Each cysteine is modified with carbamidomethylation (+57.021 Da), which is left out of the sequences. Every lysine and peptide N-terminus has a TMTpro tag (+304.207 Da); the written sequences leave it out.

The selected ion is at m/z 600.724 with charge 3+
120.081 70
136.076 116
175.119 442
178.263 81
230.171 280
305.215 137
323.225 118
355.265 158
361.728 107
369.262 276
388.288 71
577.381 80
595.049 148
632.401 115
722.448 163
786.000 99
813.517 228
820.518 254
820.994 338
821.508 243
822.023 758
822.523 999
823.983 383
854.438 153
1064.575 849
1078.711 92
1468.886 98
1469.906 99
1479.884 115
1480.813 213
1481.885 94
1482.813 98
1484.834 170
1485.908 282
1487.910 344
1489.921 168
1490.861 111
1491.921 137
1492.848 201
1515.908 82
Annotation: y1 = 175.119, y3 = 722.448, y3++ = 361.728, b4 = 1078.711, b6++ = 813.517, prec-NH3+++ = 595.049, tag ion = 305.215
Proposed peptides: {"LKLDKDR": "about even, 60%"}
Neutral mass: 1799.150 Da

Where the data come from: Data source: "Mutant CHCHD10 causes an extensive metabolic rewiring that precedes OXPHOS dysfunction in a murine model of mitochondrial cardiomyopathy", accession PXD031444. The sample under study is from Mus musculus. Conditions of this sample: material: heart. Digestion protease: trypsin. Mass spectrometer Orbitrap Fusion Lumos, fragmentation HCD.